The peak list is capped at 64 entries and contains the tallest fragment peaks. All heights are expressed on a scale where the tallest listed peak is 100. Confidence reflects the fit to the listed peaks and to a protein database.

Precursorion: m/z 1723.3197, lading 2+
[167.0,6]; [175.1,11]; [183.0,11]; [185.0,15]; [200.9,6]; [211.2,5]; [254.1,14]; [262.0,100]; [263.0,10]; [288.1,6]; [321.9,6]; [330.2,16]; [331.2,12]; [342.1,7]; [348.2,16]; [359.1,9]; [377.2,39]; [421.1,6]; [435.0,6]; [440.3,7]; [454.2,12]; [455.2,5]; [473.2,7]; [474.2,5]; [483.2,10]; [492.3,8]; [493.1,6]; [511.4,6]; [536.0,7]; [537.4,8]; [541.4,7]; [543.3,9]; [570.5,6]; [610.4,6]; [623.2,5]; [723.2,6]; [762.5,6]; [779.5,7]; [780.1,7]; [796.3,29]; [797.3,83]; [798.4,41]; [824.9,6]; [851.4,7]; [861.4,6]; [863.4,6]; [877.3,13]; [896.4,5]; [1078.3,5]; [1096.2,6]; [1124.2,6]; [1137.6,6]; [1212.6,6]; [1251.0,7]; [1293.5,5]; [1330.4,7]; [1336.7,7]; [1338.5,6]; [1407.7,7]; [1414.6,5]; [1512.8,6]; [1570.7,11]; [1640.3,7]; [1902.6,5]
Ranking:
  SSPLPSYYSPATTTTTASLIGVHGSGDPHADN(+0.98)SR: low
Peak labels: y2 at 262.0; y7 at 797.3; y7 M+1 at 798.4; y3 at 377.2; b3-H2O at 254.1; b8-H2O at 877.3; a5 at 454.2; b2 or y1 at 175.1; y3-H2O at 359.1; y4 at 492.3; y17-H2O²⁺ at 851.4; y7-H2O at 779.5; a6 at 541.4

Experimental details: Origin (species): Arabidopsis thaliana. GFP-Trap immunoprecipitation of SPT–sYFP from inflorescence buds, SDS-PAGE, in-gel trypsin digestion; nanoLC-MS/MS on C18 (HSS T3) with Orbitrap Eclipse/Fusion, positive mode, DDA with HCD MS2 in ion trap. Sample details: material: inflorescence. Cleavage enzyme: trypsin. Fragmentation: HCD. Low-resolution MS/MS; allow 0.5 m/z on fragment masses.